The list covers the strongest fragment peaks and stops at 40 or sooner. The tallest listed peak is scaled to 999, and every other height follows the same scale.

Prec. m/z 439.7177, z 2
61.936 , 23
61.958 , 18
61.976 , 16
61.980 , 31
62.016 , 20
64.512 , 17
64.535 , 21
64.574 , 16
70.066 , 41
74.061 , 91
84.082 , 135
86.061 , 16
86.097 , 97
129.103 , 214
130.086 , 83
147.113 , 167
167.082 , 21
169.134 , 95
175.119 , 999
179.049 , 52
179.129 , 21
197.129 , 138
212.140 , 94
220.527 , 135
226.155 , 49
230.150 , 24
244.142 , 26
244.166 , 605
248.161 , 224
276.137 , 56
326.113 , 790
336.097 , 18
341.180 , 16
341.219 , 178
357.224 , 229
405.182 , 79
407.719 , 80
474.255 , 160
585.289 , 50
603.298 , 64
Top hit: M[Oxidation]KEPETK (confident, 99%)
Chemical formula: C36H63N9O14S; Share of listed intensity explained: 30%; Bond coverage: 4 of 6; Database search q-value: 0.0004; Protein match: PDZ and LIM domain protein Zasp (Zasp52, A1ZA47); Taxon: Drosophila melanogaster; Observed mass: 877.421 Da
Fragment matches:
  248.161 y2
  129.103 y1-H2O
  147.113 y1
  474.255 y4
  84.082 immonium K-NH3
  212.140 b2-CH4SO
  74.061 immonium T
  130.086 y1-NH3
  407.719 parent-CH4SO 2+
  405.182 b3
  603.298 y5
  276.137 b2
  585.289 y5-H2O
  70.066 immonium P
  230.150 y2-H2O
  341.180 b3-CH4SO

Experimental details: The sample comes from Drosophila melanogaster. Experimental condition: material: flight muscle. Cleaved with trypsin. Peptides were fragmented with HCD and the spectra were recorded on Q Exactive HF.